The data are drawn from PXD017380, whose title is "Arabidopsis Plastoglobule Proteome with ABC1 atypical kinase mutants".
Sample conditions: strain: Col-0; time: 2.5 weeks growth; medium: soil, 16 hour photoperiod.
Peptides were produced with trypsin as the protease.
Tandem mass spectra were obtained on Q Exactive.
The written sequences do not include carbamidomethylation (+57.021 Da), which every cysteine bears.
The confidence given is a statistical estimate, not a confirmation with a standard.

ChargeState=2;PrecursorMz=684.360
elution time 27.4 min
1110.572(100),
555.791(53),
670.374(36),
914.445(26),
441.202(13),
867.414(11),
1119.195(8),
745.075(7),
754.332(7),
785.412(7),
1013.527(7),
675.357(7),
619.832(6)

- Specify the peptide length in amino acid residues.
  The peptide has 12 residues.

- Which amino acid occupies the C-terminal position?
  Lysine (K).

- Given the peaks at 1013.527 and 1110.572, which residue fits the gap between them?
  Peak-to-peak difference 97.045; matches proline (P), residue mass 97.053.

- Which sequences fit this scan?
  EKPVEDPSELPK - 0.99

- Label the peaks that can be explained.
  441.202 internal-PVED, 555.791 y10^2, 619.832 y11^2, 670.374 y6, 675.357 parent-H2O^2, 785.412 y7, 914.445 y8, 1013.527 y9, 1110.572 y10

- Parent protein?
  Glutamine synthetase, chloroplastic/mitochondrial (GLN2, Q43127), residues 99 to 110 (not unique: other genes encoding it, 2).

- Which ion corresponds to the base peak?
  The peak at m/z 1110.572 belongs to y10, i.e. the last 10 residues (PVEDPSELPK), charge 1+.

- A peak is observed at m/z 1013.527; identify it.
  The peak at m/z 1013.527 is the ion y9, which here means the last 9 residues (VEDPSELPK), charge 1+.

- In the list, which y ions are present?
  y6, y7, y8, y9, y10 and y11.